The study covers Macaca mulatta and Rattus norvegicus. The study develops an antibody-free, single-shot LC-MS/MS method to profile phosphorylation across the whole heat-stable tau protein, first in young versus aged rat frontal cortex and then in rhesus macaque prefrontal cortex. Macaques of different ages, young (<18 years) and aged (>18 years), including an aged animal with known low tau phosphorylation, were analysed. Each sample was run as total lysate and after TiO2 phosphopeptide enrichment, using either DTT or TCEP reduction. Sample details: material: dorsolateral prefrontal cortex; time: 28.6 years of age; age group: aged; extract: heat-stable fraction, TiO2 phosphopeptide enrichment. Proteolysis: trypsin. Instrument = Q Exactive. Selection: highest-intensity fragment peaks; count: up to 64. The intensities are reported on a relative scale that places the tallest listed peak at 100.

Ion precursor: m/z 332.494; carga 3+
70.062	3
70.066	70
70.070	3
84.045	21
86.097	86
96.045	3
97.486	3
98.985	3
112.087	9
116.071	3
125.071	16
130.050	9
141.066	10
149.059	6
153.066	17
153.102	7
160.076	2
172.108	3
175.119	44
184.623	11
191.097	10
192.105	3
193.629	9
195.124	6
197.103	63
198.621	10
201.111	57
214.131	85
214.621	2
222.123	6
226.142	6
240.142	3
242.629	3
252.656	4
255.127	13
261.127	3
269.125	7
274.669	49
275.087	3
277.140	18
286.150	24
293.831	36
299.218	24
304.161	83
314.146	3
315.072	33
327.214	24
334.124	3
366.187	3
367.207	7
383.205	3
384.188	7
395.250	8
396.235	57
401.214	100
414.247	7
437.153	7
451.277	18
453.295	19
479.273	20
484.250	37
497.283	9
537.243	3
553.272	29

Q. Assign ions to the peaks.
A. [(401.214, "y3"), (86.097, "imm. L/I"), (214.131, "b2"), (304.161, "y2"), (70.066, "imm. P"), (197.103, "b2-NH3"), (201.111, "y3^2"), (396.235, "b4-H2O"), (175.119, "y1"), (484.250, "y4-H3PO4"), (327.214, "b3"), (286.150, "y2-H2O"), (299.218, "a3"), (84.045, "imm. E-H2O"), (198.621, "b4-H2O^2"), (497.283, "b5-H3PO4"), (112.087, "imm. R-NH3"), (384.188, "y3-NH3"), (414.247, "b4"), (192.105, "y3-H2O^2"), (242.629, "y4-H3PO4^2"), (383.205, "y3-H2O")]

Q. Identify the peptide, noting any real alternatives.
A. GRIST(ph)PER
Assignment confidence: 0.98

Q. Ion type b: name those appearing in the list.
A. b2, b3 and b4.

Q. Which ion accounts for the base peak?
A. m/z 401.214 is assigned as y3, that is, the last 3 residues (PER), charge 1+.